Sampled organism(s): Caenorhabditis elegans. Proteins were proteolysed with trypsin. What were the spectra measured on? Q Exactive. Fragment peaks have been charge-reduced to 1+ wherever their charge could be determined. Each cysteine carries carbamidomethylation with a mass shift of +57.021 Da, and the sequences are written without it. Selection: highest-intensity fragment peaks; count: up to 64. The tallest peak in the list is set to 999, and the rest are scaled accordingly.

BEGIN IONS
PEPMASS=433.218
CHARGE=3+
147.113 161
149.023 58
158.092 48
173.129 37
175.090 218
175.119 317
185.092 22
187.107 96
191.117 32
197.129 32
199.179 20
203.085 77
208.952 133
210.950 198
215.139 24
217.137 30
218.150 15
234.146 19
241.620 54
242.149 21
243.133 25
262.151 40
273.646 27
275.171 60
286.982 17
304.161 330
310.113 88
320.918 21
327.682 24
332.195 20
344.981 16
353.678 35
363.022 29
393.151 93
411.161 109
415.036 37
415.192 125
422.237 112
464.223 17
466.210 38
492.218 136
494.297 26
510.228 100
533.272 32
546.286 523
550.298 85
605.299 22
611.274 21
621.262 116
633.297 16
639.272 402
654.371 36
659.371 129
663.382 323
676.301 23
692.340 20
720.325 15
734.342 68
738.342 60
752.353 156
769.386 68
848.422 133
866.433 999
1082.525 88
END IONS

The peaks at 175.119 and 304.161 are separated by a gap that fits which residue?
gap=129.042; residue=glutamate (E); residue mass=129.043

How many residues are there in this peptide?
11 residues.

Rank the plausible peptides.
DGHTVELLEER
Chance of being right: 99%

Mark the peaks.
175.119 = y1, 304.161 = y2, 546.286 = y4, 273.646 = y4^2, 659.371 = y5, 310.113 = b3, 411.161 = b4, 510.228 = b5, 639.272 = b6, 752.353 = b7, 158.092 = y1-NH3, 415.192 = y3-H2O, 393.151 = b4-H2O, 492.218 = b5-H2O, 621.262 = b6-H2O, 734.342 = b7-H2O, 611.274 = a6, 215.139 = int. EL-CO, 243.133 = int. EL